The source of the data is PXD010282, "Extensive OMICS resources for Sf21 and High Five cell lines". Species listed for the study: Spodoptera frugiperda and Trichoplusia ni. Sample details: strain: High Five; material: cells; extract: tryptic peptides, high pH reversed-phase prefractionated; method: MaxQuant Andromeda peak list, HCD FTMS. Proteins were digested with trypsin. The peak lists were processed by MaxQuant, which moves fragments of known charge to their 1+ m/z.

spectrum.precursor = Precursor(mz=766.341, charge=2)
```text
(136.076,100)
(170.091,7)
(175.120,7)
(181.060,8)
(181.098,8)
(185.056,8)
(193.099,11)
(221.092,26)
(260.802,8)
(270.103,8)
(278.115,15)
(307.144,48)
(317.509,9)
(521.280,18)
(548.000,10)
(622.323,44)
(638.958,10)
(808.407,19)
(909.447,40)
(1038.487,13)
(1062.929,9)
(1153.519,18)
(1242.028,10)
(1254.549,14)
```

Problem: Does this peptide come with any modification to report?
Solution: Yes, list carbamidomethylation on C12.

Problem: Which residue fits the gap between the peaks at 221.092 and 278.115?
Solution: For a gap of 57.023, the match is glycine (G), with residue mass 57.021.

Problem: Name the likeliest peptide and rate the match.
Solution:
- YGGTDETWTTLC(cam)K, 0.99

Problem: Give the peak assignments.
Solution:
307.14,y2
521.28,y4
622.32,y5
808.41,y6
909.45,y7
1038.49,y8
1153.52,y9
1254.55,y10
221.09,b2
278.12,b3
193.10,a2
136.08,immonium Y

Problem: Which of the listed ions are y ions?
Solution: y2, y4, y5, y6, y7, y8, y9 and y10.

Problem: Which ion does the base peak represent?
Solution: m/z 136.076 is assigned as immonium Y, that is, the immonium ion of tyrosine.

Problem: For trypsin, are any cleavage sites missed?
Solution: The peptide contains none.